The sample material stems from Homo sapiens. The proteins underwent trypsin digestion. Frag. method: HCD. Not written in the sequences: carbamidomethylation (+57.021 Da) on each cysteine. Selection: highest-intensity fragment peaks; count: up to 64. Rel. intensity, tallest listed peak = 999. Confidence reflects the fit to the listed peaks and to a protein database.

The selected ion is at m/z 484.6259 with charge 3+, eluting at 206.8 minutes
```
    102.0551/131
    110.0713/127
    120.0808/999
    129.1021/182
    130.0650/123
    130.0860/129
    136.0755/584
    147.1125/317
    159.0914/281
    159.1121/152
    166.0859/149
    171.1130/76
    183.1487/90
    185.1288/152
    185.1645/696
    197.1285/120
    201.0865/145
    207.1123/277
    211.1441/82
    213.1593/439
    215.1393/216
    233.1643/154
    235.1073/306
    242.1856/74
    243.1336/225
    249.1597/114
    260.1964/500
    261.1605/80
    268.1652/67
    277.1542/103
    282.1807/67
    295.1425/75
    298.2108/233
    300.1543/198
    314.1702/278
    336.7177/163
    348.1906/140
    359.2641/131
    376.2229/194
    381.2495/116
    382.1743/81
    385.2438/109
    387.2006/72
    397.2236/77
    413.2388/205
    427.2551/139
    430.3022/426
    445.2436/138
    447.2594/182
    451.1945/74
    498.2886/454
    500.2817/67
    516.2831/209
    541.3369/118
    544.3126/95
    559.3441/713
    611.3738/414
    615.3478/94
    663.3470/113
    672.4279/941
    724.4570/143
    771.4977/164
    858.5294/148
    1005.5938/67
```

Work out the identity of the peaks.
120.0808 immonium F, 672.4279 y6, 559.3441 y5, 185.1645 a2, 136.0755 immonium Y, 260.1964 y2, 213.1593 b2, 430.3022 y4, 147.1125 y1, 235.1073 internal YA, 314.1702 internal LEA, 207.1123 internal YA-CO, 243.1336 internal LE, 215.1393 internal LE-CO, 413.2388 internal VLEA, 300.1543 internal EAV, 376.2229 b3, 129.1021 y1-H2O, 447.2594 b4, 771.4977 y7, 336.7177 y6 2+, 858.5294 y8, 201.0865 internal EA, 348.1906 internal LYA, 102.0551 immonium E, 359.2641 y3, 130.0860 y1-NH3, 541.3369 y5-H2O, 249.1597 internal LY-CO, 663.3470 b6-H2O, 277.1542 internal LY, 382.1743 internal YAF, 171.1130 internal AV, 242.1856 y2-H2O, 1005.5938 y9

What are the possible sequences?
{"VLYAFSVLEAVLK": 0.99}

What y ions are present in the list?
y1, y2, y3, y4, y5, y6, y7, y8 and y9.

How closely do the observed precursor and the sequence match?
The error is +8.5 ppm, given a calculated m/z of 484.6218.

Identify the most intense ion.
Ion: immonium F. m/z: 120.0808. Corresponds to the immonium ion of phenylalanine.

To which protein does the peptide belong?
Protein DOP1B (DOP1B, Q9Y3R5), residues 1240 to 1252.